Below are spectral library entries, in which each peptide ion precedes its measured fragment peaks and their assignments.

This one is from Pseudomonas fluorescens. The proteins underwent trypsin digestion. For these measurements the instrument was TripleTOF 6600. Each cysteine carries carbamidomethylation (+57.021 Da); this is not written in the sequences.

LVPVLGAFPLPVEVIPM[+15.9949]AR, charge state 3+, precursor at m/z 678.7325
86.10 10 imm. L/I
102.06 1 imm. E
120.08 2 imm. F
169.13 4
175.12 2 y1
183.14 1
185.17 12 a2
197.13 7
213.16 4 b2
233.16 1
245.63 1 y4++
310.21 2 b3
326.18 9
329.19 1 y3-CH4SO
341.71 2
358.19 1
367.23 2
393.22 1
409.22 2
409.29 3
425.25 3
426.25 8 y4-CH4SO
430.21 1
438.27 5
446.77 2
472.26 1
473.22 1 y4-NH3
486.27 2
490.25 100 y4
514.29 35 y9++
522.37 6 b5
538.32 2 PVEVI internal
539.33 3 y5-CH4SO
551.35 2
554.33 2
557.34 4
560.83 2
579.39 1 b6
585.34 55 PVLGAF internal
599.36 2
602.38 1
603.33 32 y5
634.31 2
635.37 2 PLPVEV internal
638.40 7 y6-CH4SO
649.39 1
650.42 14 b7
656.37 1
680.56 1
680.72 2
682.39 5
683.38 6
692.90 3 y12++
693.37 1
698.42 4
702.40 45 y6
749.45 2
767.45 21
769.49 3
785.47 2
795.48 46
795.48 2
797.50 31 b8
800.44 1
812.45 1
813.44 3 y15++
823.50 1
831.44 76 y7
831.46 1
866.52 3 y8-CH4SO
894.54 3 b9
895.56 3
908.54 2
930.51 13 y8
961.54 2
963.56 20 y9-CH4SO
991.59 3
991.60 2
1007.63 35 b10
1010.59 1
1023.58 2
1027.57 73 y9
1120.64 14
1141.65 2
1173.69 4
1203.75 4 b12
1219.71 10 y11-H2O
1219.73 2
1237.70 11 y11
1237.76 3
1332.79 9 b13
1332.80 5
1431.87 2 b14
1431.88 3
1512.84 5 y14
1544.95 7 b15
1822.04 5 y17
1822.05 13
2034.19 24 parent
2038.10 3
Match probability: 0.99